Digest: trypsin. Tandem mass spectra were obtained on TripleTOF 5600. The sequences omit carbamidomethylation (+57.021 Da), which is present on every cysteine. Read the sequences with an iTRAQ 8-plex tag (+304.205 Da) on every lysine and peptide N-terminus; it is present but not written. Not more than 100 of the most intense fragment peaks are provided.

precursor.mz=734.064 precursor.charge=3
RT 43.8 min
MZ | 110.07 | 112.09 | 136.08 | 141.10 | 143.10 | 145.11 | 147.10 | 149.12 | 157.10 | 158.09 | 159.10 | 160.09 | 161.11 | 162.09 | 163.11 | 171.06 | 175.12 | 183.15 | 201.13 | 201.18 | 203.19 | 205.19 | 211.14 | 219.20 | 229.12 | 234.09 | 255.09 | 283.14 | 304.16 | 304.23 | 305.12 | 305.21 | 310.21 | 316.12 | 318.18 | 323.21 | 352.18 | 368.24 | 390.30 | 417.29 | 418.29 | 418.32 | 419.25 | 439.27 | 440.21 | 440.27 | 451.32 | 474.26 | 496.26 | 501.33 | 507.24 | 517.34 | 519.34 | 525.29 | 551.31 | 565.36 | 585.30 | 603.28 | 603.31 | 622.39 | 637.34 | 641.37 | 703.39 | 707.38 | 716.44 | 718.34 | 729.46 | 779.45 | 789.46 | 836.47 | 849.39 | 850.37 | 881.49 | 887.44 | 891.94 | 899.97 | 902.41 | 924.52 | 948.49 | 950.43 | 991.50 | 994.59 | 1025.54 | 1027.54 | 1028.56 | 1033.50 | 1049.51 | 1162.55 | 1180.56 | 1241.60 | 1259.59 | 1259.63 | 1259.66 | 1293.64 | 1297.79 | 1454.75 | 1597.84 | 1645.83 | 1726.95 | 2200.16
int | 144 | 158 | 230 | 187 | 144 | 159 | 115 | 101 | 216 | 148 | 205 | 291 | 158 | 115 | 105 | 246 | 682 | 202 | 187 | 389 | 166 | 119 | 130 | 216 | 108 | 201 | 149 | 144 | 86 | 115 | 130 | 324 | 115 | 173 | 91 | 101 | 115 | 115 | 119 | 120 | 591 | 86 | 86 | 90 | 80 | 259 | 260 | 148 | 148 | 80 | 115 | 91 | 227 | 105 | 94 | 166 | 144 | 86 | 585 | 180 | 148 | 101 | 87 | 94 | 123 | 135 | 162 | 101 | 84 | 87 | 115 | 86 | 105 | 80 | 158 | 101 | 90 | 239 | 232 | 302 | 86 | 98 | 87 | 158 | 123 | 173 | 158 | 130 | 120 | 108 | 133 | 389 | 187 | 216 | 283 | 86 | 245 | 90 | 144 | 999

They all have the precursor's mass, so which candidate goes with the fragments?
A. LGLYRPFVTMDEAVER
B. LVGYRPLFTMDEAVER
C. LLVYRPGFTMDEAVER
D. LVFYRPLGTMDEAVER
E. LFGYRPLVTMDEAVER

E.

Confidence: very high
Marked peaks:
175.12	y1
304.16	y2
474.26	y4
603.31	y5
718.34	y6
849.39	y7
950.43	y8
1049.51	y9
1259.63	y11
891.94	y15^2+
418.29	b1
565.36	b2
622.39	b3
1597.84	b11
229.12	y4-17^2+
585.30	y5-18
1241.60	y11-18
924.52	b5-17
390.30	a1
2200.16	precursor
310.21	internal PLV
136.08	Y immonium
305.21	cleaved tag